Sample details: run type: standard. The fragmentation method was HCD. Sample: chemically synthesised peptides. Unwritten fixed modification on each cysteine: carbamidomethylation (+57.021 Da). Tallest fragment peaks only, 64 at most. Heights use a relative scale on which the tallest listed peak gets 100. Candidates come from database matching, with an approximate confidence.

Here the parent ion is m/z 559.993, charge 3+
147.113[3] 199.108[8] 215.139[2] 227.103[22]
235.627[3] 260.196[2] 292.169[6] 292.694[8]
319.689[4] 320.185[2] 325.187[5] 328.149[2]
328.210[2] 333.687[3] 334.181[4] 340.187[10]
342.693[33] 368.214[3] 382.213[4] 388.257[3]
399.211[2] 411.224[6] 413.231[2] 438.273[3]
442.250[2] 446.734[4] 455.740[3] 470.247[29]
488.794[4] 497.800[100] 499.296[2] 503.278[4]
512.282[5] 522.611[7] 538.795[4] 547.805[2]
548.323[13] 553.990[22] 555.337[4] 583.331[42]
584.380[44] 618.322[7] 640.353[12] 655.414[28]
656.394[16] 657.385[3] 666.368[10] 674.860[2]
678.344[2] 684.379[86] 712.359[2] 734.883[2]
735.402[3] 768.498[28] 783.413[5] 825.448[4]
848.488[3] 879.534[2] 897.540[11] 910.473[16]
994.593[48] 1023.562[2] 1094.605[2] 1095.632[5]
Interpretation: RAGNALTPELAPVQIK
Chance of being right: 99%
Alternative assignments: none found
Mods: none; Monoisotopic mass: 1676.9574 Da; Bonds covered: 11 of 15; Measured neutral mass: 1676.957 Da
Assignments: [(147.11, "y1"), (199.11, "int. TP"), (215.14, "int. LT"), (227.10, "int. PE"), (235.63, "b5^2+"), (260.20, "y2"), (292.17, "b6^2+"), (292.69, "y5^2+"), (325.19, "int. PVQ"), (328.15, "int. TPE"), (328.21, "y6^2+"), (333.69, "b7-18^2+"), (334.18, "b7-17^2+"), (340.19, "int. PEL"), (342.69, "b7^2+"), (382.21, "b8-18^2+"), (388.26, "y3"), (399.21, "b4"), (411.22, "int. PELA"), (438.27, "int. PVQI"), (442.25, "a5"), (446.73, "b9-18^2+"), (455.74, "b9^2+"), (470.25, "b5"), (488.79, "y9-18^2+"), (497.80, "y9^2+"), (503.28, "b10-18^2+"), (512.28, "b10^2+"), (538.80, "b11-18^2+"), (547.81, "b11^2+"), (548.32, "y10^2+"), (553.99, "precursor-18^3+"), (555.34, "a6"), (583.33, "b6"), (584.38, "y5"), (655.41, "y6"), (666.37, "b7-18"), (684.38, "b7"), (768.50, "y7"), (879.53, "y8-18"), (897.54, "y8"), (910.47, "b9"), (994.59, "y9"), (1023.56, "b10"), (1095.63, "y10")]